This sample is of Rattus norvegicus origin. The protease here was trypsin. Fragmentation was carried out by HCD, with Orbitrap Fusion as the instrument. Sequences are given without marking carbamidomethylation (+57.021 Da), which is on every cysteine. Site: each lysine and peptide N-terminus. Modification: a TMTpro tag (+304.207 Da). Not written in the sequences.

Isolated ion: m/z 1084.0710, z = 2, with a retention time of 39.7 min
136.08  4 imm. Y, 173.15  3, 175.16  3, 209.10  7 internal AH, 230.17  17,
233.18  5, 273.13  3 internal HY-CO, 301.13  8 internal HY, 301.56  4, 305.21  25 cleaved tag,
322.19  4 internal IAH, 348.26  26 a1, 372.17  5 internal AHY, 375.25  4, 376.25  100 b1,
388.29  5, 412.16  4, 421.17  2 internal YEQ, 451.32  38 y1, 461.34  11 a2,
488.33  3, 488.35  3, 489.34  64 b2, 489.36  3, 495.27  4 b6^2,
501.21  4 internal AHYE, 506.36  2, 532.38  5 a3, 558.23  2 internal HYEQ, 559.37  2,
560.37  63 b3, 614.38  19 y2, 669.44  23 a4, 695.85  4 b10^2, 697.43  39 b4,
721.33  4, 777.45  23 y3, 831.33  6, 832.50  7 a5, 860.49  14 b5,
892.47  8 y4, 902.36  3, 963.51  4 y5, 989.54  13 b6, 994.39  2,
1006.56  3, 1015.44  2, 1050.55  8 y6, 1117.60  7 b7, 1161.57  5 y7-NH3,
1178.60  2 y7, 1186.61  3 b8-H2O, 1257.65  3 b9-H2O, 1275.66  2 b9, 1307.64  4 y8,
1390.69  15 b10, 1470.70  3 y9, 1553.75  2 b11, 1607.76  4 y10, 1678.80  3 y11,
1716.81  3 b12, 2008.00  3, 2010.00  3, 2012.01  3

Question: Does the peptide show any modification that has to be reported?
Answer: No, there is none to report.

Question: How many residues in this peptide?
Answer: Residue count: 13.

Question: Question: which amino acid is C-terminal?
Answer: Lysine [K].

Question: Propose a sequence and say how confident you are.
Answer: AIAHYEQSADYYK, 99%

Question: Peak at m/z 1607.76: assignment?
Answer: m/z 1607.76 is y10: the last 10 residues (HYEQSADYYK), charge 1+.

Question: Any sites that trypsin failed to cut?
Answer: It has none.